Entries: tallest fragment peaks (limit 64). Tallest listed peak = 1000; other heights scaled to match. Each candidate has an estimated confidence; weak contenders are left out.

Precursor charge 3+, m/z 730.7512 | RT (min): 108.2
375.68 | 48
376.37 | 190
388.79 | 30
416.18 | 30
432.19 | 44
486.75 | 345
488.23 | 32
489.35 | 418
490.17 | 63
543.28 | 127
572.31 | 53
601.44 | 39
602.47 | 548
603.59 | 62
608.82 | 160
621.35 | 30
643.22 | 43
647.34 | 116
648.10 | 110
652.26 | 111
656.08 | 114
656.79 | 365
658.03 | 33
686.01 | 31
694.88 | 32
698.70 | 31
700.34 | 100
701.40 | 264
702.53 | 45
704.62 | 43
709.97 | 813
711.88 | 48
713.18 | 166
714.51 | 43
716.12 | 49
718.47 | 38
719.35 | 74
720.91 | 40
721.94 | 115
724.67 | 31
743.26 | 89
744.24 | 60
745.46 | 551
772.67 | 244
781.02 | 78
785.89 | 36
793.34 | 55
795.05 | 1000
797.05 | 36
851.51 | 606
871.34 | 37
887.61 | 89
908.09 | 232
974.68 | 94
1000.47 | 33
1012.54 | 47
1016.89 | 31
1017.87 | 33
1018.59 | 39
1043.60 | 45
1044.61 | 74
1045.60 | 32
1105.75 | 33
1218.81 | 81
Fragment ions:
  376.37 y1 +K[TMT6plex]
  489.35 y2 +L
  602.47 y3 +I
  772.67 y5 +AV
  887.61 y6 +D
  974.68 y7 +S
  1105.75 y8 +M
  1218.81 y9 +L
  716.12 y11^2 +PD
  486.75 b6^2
  543.28 b7^2 +L
  608.82 b8^2 +M
  652.26 b9^2 +S
  709.97 b10^2 +D
  745.46 b11^2 +A
  795.05 b12^2 +V
  851.51 b13^2 +I
  908.09 b14^2 +L
  490.17 y2 isotope
  603.59 y3 isotope
Best hit: [TMT6plex]-RPYNPDLMSDAVILK[TMT6plex]
Chance of being right: 0.99
Mods: a TMT 6/10/11-plex tag on the N-terminus and a TMT 6/10/11-plex tag on K15
Chemical formula: C93[13C]8H166N22[15N]2O27S
Monoisotopic mass: 2189.2284 Da
Precursor error: +1.5 ppm
Matched intensity: 67%
Cleavages seen: 10 of 14
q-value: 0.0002
Source protein: ABC transporter F family member 3 (PAPYR_3759, A0ABQ8UMK5)
Protein positions: 174-188
Protein's organism: Paratrimastix pyriformis
Neutral mass: 2189.232 Da
Residues the ladder does not order: R1-N4, P5-D6

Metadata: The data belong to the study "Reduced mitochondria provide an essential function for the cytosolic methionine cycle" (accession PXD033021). The material is from Paratrimastix pyriformis. The sample: material: cells; tmt channels: differential centrifugation subcellular fractions (LOPIT). The protease used was trypsin. Instrument = Orbitrap Fusion; fragmentation = CID. Low-resolution MS/MS; allow 0.5 m/z on fragment masses.